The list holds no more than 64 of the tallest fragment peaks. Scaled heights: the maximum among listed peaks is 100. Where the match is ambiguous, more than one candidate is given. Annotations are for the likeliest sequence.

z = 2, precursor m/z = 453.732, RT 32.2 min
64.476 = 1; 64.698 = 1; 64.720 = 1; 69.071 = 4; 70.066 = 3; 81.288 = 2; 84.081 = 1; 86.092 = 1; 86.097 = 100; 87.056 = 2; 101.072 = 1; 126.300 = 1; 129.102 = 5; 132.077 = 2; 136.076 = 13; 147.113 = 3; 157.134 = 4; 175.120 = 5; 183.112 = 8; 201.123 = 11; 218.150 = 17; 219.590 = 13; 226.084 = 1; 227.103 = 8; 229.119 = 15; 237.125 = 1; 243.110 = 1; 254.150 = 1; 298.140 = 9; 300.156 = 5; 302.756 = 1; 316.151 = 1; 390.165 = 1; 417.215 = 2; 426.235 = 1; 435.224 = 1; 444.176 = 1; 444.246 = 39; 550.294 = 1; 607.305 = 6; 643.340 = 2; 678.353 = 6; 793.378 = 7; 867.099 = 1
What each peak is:
70.066 immonium P
84.081 immonium K-NH3
86.097 immonium L/I
129.102 y1-H2O+
136.076 immonium Y
147.113 y1+
201.123 a2+
218.150 y2+
227.103 int(PE)
229.119 b2+
298.140 int(PEA)
300.156 b3+
390.165 int(YPE)
426.235 y4-H2O+
444.246 y4+
607.305 y5+
678.353 y6+
793.378 y7+
Best match: IDAYPEAK, probability 99%
Modifications: none; Explained intensity: 80%; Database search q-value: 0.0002; Precursor neutral mass: 905.449 Da; Residues the ladder does not order: P5-E6

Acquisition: This sample is of Drosophila melanogaster origin. Experimental condition: material: flight muscle. The protease used was trypsin. The fragmentation method was HCD, and the measurements were made on Q Exactive HF.